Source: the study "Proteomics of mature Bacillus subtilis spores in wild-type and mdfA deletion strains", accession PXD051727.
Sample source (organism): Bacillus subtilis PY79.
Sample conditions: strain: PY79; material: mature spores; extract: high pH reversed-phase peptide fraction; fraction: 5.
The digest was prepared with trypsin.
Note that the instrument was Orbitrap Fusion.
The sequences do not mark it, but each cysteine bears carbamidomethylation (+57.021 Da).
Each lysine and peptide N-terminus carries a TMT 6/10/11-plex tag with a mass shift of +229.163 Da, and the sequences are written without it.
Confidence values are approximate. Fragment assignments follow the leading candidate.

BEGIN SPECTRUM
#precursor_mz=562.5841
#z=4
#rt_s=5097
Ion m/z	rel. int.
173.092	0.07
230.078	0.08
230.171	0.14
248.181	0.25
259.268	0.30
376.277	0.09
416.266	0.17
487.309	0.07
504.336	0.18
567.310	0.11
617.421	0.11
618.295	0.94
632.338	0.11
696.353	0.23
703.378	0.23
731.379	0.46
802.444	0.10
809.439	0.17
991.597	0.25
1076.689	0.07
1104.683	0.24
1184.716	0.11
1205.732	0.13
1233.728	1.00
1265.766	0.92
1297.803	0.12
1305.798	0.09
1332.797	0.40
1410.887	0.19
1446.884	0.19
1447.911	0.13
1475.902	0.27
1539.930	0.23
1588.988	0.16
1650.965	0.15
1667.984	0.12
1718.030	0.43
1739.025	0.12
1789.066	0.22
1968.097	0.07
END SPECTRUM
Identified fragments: [(230.171, "tag ion"), (416.266, "y4"), (632.338, "y6"), (703.378, "y7"), (802.444, "y8"), (991.597, "b5"), (1076.689, "a6"), (1104.683, "b6"), (1205.732, "a7"), (1233.728, "b7"), (1332.797, "b8")]
Possible identities:
1. FKEGAIEVLVATDVAAR (99%)
Modified residues: only the fixed ones
Molecular formula: C96[13C]8H173N23[15N]2O29
Theoretical neutral mass: 2246.3040 Da
Precursor mass error: +1.5 ppm
Protein: DEAD-box ATP-dependent RNA helicase CshA (cshA, P96614)